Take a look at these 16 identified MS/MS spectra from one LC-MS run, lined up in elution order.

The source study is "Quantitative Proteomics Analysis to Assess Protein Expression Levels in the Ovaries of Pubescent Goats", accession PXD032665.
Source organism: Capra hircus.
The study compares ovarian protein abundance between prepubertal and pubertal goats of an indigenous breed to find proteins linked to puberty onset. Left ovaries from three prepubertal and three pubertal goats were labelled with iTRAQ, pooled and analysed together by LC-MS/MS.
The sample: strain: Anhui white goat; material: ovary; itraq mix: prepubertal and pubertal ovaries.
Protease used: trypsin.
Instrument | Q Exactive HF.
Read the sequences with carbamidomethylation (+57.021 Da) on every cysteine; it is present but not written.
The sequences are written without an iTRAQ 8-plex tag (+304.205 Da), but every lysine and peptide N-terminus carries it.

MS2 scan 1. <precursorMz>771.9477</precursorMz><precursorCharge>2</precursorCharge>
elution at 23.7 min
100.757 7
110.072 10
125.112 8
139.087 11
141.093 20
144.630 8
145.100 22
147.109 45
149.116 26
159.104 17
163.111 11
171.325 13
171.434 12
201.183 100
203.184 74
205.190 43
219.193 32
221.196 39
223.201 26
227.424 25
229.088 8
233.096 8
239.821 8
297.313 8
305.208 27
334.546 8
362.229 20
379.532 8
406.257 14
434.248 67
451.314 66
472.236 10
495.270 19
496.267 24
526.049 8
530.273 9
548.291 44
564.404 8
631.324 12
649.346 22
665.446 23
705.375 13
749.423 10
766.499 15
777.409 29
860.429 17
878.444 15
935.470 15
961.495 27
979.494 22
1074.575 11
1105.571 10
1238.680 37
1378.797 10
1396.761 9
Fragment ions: 406.257 a1, 434.248 b1, 451.314 y1, 548.291 b2, 564.404 y2, 631.324 b3-18, 649.346 b3, 665.446 y3, 766.499 y4, 777.409 b4, 860.429 b5-18, 878.444 b5, 961.495 b6-18, 979.494 b6, 1074.575 b7-18
Potential peptides:
1) ENTQTTIK: 99%
Chemical formula: C52[13C]14H115N17[15N]2O22
Calculated mass: 1541.8874 Da
Bond coverage: 7 of 7
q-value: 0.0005

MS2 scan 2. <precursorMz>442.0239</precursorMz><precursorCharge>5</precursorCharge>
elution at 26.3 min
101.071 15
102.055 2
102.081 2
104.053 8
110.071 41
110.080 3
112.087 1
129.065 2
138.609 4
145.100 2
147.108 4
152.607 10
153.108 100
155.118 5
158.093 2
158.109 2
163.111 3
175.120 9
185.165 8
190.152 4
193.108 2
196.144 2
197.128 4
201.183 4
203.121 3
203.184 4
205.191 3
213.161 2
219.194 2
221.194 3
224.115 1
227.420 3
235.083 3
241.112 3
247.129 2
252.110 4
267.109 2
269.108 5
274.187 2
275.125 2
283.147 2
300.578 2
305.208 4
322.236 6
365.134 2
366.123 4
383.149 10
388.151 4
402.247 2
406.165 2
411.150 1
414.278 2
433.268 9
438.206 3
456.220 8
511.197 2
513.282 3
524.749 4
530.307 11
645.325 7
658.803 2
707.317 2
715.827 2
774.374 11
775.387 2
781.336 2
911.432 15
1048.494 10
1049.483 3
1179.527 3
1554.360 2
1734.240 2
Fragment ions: 101.071 immonium Q, 102.055 immonium E, 104.053 immonium M, 110.071 immonium H, 112.087 immonium R-17, 158.093 y1-17, 175.120 y1, 274.187 y2, 383.149 internal MNH, 402.247 y3, 406.165 internal HMH, 433.268 b1, 456.220 y7^2+, 513.282 y4-17, 524.749 y8^2+, 530.307 y4, 645.325 y5, 658.803 y10^2+, 707.317 y11-17^2+, 715.827 y11^2+, 774.374 y6, 781.336 y12^2+, 911.432 y7, 1048.494 y8, 1179.527 y9
Potential peptides:
1) QLVMNHMHHEDQQVR: 99%
Chemical formula: C85[13C]7H148N31[15N]O27S2
Calculated mass: 2205.0838 Da
Bond coverage: 13 of 14
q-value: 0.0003

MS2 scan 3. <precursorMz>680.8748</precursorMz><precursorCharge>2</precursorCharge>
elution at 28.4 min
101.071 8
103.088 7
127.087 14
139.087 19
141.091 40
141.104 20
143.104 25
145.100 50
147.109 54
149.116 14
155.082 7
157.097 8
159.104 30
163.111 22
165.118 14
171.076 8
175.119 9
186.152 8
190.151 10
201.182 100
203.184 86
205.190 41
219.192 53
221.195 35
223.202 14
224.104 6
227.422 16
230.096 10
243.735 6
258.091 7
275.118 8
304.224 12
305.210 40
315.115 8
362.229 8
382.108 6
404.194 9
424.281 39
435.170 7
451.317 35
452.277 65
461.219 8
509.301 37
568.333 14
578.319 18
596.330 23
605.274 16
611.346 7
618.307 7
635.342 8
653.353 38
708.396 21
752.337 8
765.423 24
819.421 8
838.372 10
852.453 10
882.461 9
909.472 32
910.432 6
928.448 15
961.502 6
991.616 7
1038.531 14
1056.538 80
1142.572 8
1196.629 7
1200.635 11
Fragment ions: 305.210 whole tag, 424.281 a1, 451.317 y1, 452.277 b1, 509.301 b2, 568.333 a3, 578.319 b3-18, 596.330 b3, 611.346 y2, 635.342 b4-18, 653.353 b4, 708.396 y3, 765.423 y4, 852.453 y5, 909.472 y6, 910.432 b6
Potential peptides:
1) FGSGPCK: 99%
Chemical formula: C46[13C]14H97N15[15N]2O16S
Calculated mass: 1359.7430 Da
Bond coverage: 6 of 6
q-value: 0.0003

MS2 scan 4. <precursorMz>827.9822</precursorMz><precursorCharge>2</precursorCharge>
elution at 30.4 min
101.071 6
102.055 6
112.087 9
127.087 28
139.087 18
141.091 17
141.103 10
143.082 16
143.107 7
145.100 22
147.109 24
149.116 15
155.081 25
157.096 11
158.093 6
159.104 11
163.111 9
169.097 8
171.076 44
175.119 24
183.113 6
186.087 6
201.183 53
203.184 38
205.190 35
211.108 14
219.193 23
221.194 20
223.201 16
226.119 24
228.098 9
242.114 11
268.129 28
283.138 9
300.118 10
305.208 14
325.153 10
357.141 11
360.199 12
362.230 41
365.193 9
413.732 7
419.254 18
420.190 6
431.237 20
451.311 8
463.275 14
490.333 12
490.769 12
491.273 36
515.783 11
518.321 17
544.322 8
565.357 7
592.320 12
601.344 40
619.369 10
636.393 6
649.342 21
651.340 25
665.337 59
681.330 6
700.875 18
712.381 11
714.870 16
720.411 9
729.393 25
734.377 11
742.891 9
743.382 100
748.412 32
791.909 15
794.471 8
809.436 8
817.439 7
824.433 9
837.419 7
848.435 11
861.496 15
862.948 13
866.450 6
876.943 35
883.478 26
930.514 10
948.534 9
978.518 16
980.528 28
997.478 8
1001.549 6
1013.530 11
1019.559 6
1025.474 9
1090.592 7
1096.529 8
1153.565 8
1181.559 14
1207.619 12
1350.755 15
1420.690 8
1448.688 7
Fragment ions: 102.055 immonium E, 362.230 b1, 419.254 b2, 451.311 y1, 490.333 a3, 518.321 b3, 565.357 y2, 619.369 b4, 636.393 y3, 720.411 a5, 748.412 b5, 794.471 y5, 861.496 b6, 930.514 b7-18, 948.534 b7, 1001.549 b8-18, 1019.559 b8, 1090.592 b9
Potential peptides:
1) GGVTEISAANK: 90%
Chemical formula: C57[13C]14H123N19[15N]2O23
Calculated mass: 1653.9511 Da
Bond coverage: 10 of 10
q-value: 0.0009

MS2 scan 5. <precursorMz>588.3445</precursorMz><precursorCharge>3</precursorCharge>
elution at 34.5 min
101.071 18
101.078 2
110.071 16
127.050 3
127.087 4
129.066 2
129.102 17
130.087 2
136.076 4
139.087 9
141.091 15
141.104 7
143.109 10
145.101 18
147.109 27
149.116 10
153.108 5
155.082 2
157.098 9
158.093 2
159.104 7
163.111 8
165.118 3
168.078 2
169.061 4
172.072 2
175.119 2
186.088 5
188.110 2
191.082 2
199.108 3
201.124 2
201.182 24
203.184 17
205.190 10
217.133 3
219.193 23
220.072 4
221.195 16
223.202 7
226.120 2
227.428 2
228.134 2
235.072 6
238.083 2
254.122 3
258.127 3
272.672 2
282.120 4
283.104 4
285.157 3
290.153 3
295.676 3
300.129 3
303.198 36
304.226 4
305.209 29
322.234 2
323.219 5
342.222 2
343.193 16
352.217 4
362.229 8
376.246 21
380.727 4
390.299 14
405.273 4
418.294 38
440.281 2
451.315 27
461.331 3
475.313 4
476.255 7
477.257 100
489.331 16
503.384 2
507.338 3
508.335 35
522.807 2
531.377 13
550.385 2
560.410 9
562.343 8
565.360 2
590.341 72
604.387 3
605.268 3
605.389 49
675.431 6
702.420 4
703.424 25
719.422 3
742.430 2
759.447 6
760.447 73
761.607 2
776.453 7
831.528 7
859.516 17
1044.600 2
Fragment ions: 101.071 immonium Q, 129.102 internal GV-28, 157.098 internal GV, 158.093 internal QG-28, 172.072 internal GN, 186.088 internal QG, 228.134 internal VQ, 300.129 internal QGN, 303.198 y3^2+, 305.209 whole tag, 362.229 b1, 451.315 y1, 477.257 b2, 508.335 y2, 562.343 a3, 590.341 b3, 605.389 y3, 675.431 a4, 703.424 b4, 719.422 y4, 742.430 b5-18, 760.447 b5, 776.453 y5, 859.516 b6, 1044.600 b8
Potential peptides:
1) GDIIGVQGNPGK: 99%
Chemical formula: C63[13C]14H131N21[15N]2O23
Calculated mass: 1762.0199 Da
Bond coverage: 11 of 11
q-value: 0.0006

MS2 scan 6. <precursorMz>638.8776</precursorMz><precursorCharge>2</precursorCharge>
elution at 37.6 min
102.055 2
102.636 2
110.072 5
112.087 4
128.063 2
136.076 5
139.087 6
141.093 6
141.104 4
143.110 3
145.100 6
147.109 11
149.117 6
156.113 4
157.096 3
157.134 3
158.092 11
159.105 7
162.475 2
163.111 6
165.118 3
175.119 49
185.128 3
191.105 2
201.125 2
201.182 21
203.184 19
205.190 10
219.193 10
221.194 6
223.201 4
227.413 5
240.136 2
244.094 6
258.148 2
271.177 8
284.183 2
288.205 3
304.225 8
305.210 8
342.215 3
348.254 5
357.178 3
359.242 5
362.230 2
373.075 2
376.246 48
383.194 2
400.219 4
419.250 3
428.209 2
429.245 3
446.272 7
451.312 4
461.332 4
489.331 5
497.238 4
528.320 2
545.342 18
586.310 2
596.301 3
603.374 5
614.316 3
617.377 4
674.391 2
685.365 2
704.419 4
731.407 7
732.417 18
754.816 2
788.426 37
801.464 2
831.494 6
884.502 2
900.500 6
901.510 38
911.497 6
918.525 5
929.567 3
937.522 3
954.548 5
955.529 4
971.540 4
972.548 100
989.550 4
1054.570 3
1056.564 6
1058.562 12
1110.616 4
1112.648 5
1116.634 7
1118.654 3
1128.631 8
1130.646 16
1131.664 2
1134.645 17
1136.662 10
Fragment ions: 102.055 immonium E, 112.087 immonium R-17, 158.092 y1-17, 175.119 y1, 244.094 internal GGE, 271.177 y2-17, 288.205 y2, 342.215 y3-17, 348.254 a1, 357.178 internal LGGE, 359.242 y3, 376.246 b1, 429.245 y4-17, 446.272 y4, 461.332 a2, 489.331 b2, 528.320 y5-17, 545.342 y5, 603.374 b4, 674.391 y6, 731.407 y7, 732.417 b5, 788.426 y8, 831.494 b6, 900.500 b7-18, 901.510 y9, 918.525 b7, 971.540 b8-18, 989.550 b8
Potential peptides:
1) ALGGEVSALR: 99%
Chemical formula: C48[13C]7H97N16[15N]O17
Calculated mass: 1275.7454 Da
Bond coverage: 9 of 9
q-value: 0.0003

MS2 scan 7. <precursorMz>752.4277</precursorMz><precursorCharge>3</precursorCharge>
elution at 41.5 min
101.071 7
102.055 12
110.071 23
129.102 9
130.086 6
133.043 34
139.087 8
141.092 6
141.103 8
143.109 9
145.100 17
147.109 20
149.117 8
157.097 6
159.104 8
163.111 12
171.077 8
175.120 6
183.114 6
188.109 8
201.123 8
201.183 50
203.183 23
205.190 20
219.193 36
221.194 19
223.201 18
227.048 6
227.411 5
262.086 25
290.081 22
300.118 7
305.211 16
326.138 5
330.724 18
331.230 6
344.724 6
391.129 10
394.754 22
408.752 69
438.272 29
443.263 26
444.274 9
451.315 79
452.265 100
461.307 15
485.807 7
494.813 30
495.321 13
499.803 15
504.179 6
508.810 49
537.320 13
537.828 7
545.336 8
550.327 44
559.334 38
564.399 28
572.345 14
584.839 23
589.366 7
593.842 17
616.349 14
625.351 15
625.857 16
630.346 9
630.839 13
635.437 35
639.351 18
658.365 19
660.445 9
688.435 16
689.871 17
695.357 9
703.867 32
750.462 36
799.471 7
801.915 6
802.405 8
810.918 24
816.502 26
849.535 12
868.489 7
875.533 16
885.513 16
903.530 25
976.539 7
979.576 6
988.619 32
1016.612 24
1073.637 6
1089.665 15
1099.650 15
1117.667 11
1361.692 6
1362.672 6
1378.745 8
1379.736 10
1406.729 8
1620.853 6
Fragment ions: 101.071 immonium Q, 102.055 immonium E, 133.043 immonium C(cam), 183.114 internal SL-18, 201.123 internal SL, 262.086 internal TC, 290.081 internal CE, 305.211 whole tag, 344.724 b3^2+, 391.129 internal TCE, 408.752 b4^2+, 443.263 b5-18^2+, 451.315 y1, 452.265 b5^2+, 461.307 b1, 499.803 b6-18^2+, 508.810 b6^2+, 550.327 b7-18^2+, 559.334 b7^2+, 564.399 y2, 572.345 b2-17, 589.366 b2, 630.346 b8-18^2+, 630.839 b8-17^2+, 635.437 y3, 639.351 b8^2+, 660.445 a3, 688.435 b3, 695.357 b9-17^2+, 703.867 b9^2+, 750.462 y4, 799.471 b4-17, 801.915 b11-18^2+, 802.405 b11-17^2+, 810.918 b11^2+, 816.502 b4, 849.535 y5, 875.533 a5, 885.513 b5-18, 903.530 b5, 988.619 a6, 1016.612 b6, 1089.665 a7, 1099.650 b7-18, 1117.667 b7, 1378.745 a9, 1406.729 b9, 1620.853 b11
Potential peptides:
1) RQVQSLTCEVDALK: 99%
Chemical formula: C82[13C]14H167N27[15N]2O30S
Calculated mass: 2254.2565 Da
Bond coverage: 13 of 13
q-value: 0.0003
Protein match: Vimentin (VIM, A0A8C2RX05)
Residues: 446-459

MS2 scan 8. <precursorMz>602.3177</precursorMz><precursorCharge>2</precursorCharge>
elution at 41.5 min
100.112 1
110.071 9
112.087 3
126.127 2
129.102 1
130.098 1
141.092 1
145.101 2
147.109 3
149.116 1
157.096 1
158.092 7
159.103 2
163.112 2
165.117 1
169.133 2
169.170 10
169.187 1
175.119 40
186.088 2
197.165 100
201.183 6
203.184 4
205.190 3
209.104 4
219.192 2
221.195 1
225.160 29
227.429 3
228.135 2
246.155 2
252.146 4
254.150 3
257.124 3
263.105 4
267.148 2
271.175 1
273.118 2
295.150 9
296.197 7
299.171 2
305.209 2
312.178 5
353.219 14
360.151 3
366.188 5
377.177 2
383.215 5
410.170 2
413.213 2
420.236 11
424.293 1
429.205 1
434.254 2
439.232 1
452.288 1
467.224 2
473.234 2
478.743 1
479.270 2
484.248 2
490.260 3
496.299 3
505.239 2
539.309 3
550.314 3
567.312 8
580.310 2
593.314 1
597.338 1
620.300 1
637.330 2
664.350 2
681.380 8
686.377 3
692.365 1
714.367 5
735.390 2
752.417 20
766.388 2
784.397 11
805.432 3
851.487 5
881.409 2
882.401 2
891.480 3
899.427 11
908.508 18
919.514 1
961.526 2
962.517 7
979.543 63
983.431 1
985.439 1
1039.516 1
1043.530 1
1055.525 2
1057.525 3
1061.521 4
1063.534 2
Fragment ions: 112.087 immonium R-17, 158.092 y1-17, 175.119 y1, 273.118 y2-17, 360.151 y3-17, 377.177 y3, 420.236 b1, 473.234 y4-17, 490.260 y4, 539.309 a2, 567.312 b2, 593.314 precursor-18^2+, 620.300 y5-17, 637.330 y5, 686.377 a3, 714.367 b3, 766.388 y6-18, 784.397 y6
Potential peptides:
1) DFFLSDR: 95%
Chemical formula: C48[13C]7H82N13[15N]O16
Calculated mass: 1202.6238 Da
Bond coverage: 5 of 6
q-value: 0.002

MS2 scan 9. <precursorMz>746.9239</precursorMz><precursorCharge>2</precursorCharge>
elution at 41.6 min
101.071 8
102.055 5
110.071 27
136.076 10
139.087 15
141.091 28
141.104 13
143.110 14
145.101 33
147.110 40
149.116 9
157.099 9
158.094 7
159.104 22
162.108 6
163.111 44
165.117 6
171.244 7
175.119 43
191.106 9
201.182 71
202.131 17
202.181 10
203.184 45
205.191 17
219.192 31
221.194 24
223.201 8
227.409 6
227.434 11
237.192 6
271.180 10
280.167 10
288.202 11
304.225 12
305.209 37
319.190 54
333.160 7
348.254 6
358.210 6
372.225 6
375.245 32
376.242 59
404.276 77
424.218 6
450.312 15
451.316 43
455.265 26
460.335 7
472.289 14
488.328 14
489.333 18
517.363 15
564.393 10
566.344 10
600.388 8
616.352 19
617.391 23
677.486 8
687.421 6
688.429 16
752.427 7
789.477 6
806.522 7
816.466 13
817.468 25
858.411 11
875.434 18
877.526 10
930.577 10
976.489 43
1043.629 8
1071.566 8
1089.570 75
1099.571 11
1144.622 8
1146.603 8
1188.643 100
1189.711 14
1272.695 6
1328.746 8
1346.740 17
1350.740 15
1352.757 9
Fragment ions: 101.071 immonium Q, 158.094 y1-17, 175.119 y1, 271.180 y2-17, 280.167 y5^2+, 288.202 y2, 358.210 y3-17, 404.276 b1, 455.265 y4-17, 472.289 y4, 517.363 b2, 616.352 y6, 858.411 y8-17, 875.434 y8, 877.526 b5, 976.489 y9, 1071.566 y10-18, 1089.570 y10, 1188.643 b9-17
Potential peptides:
1) VLTQMGSPSIR: 99%
Chemical formula: C57[13C]7H113N18[15N]O19S
Calculated mass: 1491.8386 Da
Bond coverage: 8 of 10
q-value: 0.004
Likely also present: AIQAELLK, charge 2, m/z 747.48; its peaks: 451.316 y1, 489.333 b2, 617.391 b3, 677.486 y3, 688.429 b4, 817.468 b5

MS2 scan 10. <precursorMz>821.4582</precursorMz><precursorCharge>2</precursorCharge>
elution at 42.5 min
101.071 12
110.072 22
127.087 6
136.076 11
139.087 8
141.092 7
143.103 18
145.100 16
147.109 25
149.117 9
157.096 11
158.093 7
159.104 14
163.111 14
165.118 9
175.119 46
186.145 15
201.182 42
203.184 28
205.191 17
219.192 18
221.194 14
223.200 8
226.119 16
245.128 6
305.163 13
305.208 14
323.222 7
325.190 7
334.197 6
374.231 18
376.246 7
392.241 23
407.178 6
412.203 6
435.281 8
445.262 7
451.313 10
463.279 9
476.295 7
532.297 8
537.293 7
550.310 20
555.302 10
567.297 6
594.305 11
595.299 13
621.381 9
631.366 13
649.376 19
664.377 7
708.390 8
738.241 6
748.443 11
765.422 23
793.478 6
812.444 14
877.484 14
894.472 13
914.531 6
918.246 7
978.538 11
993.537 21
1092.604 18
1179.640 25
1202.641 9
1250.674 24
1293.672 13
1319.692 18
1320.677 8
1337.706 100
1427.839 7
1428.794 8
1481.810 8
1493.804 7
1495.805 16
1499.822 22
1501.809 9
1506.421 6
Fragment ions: 101.071 immonium Q, 158.093 y1-17, 175.119 y1, 305.163 y2-17, 392.241 b1, 435.281 a2, 463.279 b2, 532.297 b3-18, 550.310 b3, 621.381 a4, 631.366 b4-18, 649.376 b4, 664.377 y5, 748.443 b5, 765.422 y6, 812.444 precursor-18^2+, 877.484 b6, 894.472 y7, 978.538 b7, 993.537 y8, 1092.604 y9, 1179.640 y10, 1250.674 y11
Potential peptides:
1) SASVVETQTLFR: 99%
Chemical formula: C65[13C]7H120N19[15N]O23
Calculated mass: 1640.9040 Da
Bond coverage: 8 of 11
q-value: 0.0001

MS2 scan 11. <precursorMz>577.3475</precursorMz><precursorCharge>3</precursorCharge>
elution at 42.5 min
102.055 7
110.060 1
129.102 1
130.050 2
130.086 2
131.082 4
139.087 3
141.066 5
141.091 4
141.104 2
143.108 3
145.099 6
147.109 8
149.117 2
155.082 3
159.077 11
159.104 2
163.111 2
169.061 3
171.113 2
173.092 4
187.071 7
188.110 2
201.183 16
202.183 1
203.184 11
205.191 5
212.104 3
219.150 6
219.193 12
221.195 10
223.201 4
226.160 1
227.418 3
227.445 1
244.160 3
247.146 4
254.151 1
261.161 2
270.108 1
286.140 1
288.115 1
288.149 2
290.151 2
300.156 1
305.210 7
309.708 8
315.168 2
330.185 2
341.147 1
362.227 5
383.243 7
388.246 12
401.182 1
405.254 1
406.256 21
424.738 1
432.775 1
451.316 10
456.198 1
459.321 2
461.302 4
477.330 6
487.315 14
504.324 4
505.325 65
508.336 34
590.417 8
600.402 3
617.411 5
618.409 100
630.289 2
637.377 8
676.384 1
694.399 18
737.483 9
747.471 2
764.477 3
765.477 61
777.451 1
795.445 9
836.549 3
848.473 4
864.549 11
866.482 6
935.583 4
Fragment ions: 102.055 immonium E, 131.082 internal TG-28, 141.066 internal TG-18, 155.082 internal AT-18, 159.077 internal TG, 169.061 internal GE-18, 171.113 internal VA, 173.092 internal AT, 187.071 internal GE, 226.160 y1^2+, 270.108 internal TGE-18, 288.115 internal TGE, 305.210 whole tag, 406.256 b1, 424.738 y6-18^2+, 451.316 y1, 477.330 a2, 487.315 b2-18, 505.325 b2, 508.336 y2, 590.417 a3, 600.402 b3-18, 618.409 b3, 637.377 y3, 676.384 y4-18, 694.399 y4, 737.483 a4, 747.471 b4-18, 765.477 b4, 795.445 y5, 836.549 a5, 848.473 y6-18, 864.549 b5, 866.482 y6, 935.583 b6
Potential peptides:
1) TVIFVATGEGK: 99%
Chemical formula: C65[13C]14H132N18[15N]2O22
Calculated mass: 1729.0235 Da
Bond coverage: 10 of 10
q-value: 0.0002
Protein match: 6-phosphogluconolactonase (PGLS, A0A452FZQ9)
Residues: 205-215

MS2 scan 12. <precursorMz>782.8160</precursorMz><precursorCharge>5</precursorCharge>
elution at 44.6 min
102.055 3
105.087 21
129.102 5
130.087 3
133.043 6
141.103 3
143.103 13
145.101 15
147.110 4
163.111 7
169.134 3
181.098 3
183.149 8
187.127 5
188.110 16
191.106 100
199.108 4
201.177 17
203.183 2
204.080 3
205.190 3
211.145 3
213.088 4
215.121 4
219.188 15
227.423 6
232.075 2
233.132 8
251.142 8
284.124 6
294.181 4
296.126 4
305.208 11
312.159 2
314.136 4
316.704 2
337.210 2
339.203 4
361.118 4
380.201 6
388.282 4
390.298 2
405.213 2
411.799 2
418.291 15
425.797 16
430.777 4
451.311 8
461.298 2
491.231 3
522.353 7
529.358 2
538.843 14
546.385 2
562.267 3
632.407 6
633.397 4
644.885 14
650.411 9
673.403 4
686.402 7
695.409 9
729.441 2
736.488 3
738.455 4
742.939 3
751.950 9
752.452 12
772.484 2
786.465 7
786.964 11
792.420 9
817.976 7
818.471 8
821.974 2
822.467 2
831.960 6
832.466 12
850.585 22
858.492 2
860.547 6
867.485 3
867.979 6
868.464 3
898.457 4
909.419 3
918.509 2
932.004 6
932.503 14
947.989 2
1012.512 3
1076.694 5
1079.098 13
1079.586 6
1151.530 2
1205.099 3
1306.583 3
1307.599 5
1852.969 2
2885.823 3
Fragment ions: 102.055 immonium E, 133.043 immonium C(cam), 430.777 y5^2+, 451.311 y1, 522.353 y2, 650.411 y3, 742.939 y11-18^2+, 751.950 y11^2+, 752.452 y11^2+ iso1, 792.420 b8^2+, 860.547 y5, 898.457 b10^2+, 947.989 b11^2+, 1012.512 b12^2+, 1151.530 b7
Potential peptides:
1) SNCDQLEKPDVETPADPTFTPVPIQAK: 90%
Chemical formula: C151[13C]21H277N42[15N]3O55S
Calculated mass: 3909.0598 Da
Bond coverage: 10 of 26
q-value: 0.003

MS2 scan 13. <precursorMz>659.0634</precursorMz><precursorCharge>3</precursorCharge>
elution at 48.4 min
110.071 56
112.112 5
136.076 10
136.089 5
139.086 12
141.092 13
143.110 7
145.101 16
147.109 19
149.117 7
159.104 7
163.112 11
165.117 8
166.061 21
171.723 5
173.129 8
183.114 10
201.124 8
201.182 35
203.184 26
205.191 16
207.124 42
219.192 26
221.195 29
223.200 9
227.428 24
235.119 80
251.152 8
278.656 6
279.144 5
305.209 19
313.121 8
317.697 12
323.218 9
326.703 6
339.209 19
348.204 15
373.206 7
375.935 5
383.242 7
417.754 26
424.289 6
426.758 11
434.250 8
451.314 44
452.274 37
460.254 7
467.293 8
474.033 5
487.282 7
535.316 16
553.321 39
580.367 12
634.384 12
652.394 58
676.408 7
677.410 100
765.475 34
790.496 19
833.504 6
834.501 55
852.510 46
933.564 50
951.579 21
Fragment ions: 110.071 immonium H, 173.129 internal TV-28, 201.124 internal TV, 207.124 internal PH-28, 235.119 internal PH, 305.209 whole tag, 339.209 y3^2+, 348.204 internal PHL, 424.289 a1, 451.314 y1, 452.274 b1, 535.316 b2-18, 553.321 b2, 580.367 y2, 634.384 b3-18, 652.394 b3, 677.410 y3, 765.475 b4, 790.496 y4, 834.501 b5-18, 852.510 b5, 933.564 b6-18, 951.579 b6
Potential peptides:
1) FTVISVPHLPEK: 99%
Chemical formula: C79[13C]14H151N21[15N]2O23
Calculated mass: 1974.1764 Da
Bond coverage: 10 of 11
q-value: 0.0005

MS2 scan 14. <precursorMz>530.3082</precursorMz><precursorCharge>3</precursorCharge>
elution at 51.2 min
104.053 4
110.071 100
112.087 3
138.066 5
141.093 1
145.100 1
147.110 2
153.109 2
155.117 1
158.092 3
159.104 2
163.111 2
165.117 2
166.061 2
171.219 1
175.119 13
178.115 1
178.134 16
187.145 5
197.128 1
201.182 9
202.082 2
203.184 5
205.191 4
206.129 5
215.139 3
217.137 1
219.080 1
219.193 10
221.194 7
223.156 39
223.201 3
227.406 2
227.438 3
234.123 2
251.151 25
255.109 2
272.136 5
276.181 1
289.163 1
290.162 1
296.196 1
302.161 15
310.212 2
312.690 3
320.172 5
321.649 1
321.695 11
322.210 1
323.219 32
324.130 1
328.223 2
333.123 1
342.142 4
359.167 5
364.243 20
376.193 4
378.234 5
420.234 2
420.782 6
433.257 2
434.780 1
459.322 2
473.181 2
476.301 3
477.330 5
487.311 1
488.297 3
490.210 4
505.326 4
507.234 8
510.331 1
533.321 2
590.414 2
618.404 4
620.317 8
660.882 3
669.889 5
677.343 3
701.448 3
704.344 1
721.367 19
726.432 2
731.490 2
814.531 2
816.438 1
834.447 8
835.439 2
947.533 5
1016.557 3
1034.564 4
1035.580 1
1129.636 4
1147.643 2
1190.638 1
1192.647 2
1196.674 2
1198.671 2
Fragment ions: 104.053 immonium M, 110.071 immonium H, 112.087 immonium R-17, 158.092 y1-17, 175.119 y1, 187.145 internal LT-28, 197.128 internal LT-18, 202.082 internal SN, 215.139 internal LT, 219.080 internal MS, 272.136 y2-17, 289.163 y2, 310.212 internal LLT-18, 312.690 b3-18^2+, 321.695 b3^2+, 328.223 internal LLT, 333.123 internal MSN, 359.167 y3-17, 376.193 y3, 434.780 b5^2+, 476.301 b6-18^2+, 490.210 y4-17, 507.234 y4, 620.317 y5, 704.344 y6-17, 721.367 y6, 816.438 y7-18, 834.447 y7, 947.533 y8, 1016.557 y9-18, 1034.564 y9, 1129.636 y10-18, 1147.643 y10
Potential peptides:
1) HLSLLTIMSNR: 99%
Chemical formula: C62[13C]7H121N20[15N]O19S
Calculated mass: 1587.9074 Da
Bond coverage: 10 of 10
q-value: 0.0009
Protein match: Vitamin D-binding protein (GC, A0A8C2RP84)
Residues: 230-240

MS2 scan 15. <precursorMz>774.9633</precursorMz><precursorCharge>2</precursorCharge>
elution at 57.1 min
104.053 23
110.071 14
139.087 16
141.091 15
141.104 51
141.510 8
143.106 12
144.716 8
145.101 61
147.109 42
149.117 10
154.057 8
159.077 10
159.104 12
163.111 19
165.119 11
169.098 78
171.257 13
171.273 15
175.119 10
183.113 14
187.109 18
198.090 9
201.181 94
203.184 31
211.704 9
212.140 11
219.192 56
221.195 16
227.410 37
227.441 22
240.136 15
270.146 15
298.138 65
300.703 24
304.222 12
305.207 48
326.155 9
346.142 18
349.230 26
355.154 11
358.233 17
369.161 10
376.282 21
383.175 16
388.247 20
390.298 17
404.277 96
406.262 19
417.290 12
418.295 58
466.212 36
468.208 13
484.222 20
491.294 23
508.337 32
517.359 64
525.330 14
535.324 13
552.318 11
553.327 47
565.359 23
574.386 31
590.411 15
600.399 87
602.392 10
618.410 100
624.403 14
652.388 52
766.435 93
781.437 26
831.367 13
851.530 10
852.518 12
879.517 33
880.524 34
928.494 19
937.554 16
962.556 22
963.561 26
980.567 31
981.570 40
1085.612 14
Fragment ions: 390.298 a1, 418.295 b1, 508.337 y2, 565.359 b2, 624.403 a3, 652.388 b3, 766.435 precursor-17^2+, 781.437 b4, 879.517 y5-18, 880.524 y5-17, 928.494 b5
Potential peptides:
1) LFSEFLGK: 90%
Chemical formula: C60[13C]14H117N15[15N]2O18
Calculated mass: 1547.9173 Da
Bond coverage: 6 of 7
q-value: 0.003

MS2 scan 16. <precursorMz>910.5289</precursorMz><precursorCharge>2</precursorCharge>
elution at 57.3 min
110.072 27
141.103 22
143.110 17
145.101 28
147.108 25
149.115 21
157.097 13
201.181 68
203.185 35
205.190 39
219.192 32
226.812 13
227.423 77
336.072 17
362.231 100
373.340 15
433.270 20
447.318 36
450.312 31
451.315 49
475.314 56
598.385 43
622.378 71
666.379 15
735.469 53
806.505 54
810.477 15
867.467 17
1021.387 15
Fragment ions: 362.231 b1, 447.318 a2, 451.315 y1, 475.314 b2, 598.385 y2, 622.378 b3, 735.469 b4, 806.505 b5, 810.477 y4, 867.467 y5
Potential peptides:
1) GIFLAFGPDFK: 99%
Chemical formula: C75[13C]14H134N18[15N]2O20
Calculated mass: 1819.0494 Da
Bond coverage: 9 of 10
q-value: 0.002